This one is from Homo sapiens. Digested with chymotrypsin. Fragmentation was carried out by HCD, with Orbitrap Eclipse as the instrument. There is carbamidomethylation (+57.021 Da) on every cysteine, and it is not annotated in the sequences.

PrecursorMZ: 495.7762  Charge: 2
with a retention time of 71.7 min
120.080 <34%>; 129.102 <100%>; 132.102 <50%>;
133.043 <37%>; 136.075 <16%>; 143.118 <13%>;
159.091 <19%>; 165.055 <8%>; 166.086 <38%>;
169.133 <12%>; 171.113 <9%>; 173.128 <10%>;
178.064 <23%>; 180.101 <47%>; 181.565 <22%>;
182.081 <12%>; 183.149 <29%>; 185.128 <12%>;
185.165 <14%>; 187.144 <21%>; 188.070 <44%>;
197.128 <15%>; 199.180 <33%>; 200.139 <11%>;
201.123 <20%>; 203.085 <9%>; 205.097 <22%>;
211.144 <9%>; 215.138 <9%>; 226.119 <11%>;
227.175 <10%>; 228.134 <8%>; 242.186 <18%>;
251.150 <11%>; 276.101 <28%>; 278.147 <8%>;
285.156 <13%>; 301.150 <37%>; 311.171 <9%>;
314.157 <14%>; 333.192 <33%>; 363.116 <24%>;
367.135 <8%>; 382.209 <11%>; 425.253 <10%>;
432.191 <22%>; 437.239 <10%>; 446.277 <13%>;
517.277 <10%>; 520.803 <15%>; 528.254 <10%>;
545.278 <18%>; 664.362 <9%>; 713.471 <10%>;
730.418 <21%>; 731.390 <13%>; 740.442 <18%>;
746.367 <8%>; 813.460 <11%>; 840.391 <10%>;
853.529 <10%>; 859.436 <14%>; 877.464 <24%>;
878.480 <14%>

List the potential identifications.
#1 IM(ox)NGIIKW (near certain)

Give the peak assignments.
- imm(W), 159.09
- b2-CH4SO, 197.13
- y1, 205.10
- b3-CH4SO, 311.17
- y2, 333.19
- b4, 432.19
- y3, 446.28
- a5, 517.28
- b5-NH3, 528.25
- b5, 545.28
- y6, 730.42
- y7-CH4SO, 813.46
- y7, 877.46

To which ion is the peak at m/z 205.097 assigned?
What appears at m/z 205.097 is y1, namely the last residue (W), charge 1+.

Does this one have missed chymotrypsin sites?
No missed sites.